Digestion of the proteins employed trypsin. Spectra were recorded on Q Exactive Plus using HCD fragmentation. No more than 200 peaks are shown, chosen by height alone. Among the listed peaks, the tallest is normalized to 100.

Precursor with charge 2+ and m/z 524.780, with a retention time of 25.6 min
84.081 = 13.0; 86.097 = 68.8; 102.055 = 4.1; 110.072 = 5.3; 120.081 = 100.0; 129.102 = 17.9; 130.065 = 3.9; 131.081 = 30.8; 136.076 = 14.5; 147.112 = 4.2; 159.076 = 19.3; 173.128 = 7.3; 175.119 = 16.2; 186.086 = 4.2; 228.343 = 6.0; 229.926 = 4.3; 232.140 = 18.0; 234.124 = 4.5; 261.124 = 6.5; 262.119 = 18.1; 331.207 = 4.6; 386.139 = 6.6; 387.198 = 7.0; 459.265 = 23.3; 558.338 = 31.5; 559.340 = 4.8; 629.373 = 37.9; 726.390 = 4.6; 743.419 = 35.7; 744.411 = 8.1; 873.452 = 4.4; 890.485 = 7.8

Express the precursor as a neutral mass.
Multiplying (m/z − 1.00728) by 2 gives a neutral mass of 1047.545 Da.

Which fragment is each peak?
y1 = 175.119, y2 = 232.140, y3 = 331.207, y4 = 459.265, y5 = 558.338, y6 = 629.373, y7 = 743.419, y8 = 890.485, b2 = 159.076, y7-17 = 726.390, y8-17 = 873.452, a2 = 131.081, internal NA = 186.086, internal FN-28 = 234.124, internal FN = 262.119, imm. F = 120.081, y5+i = 559.340

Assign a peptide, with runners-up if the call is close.
1. SAFNAVQVGR: very high

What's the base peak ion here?
That peak, m/z 120.081, is imm. F: the immonium ion of phenylalanine.

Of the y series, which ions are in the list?
y1, y2, y3, y4, y5, y6, y7 and y8.

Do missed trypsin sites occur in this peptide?
The peptide contains none.

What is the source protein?
Arabinose-5-phosphate isomerase (CCNA_02346, A0A0H3CA79), residues 2 to 11.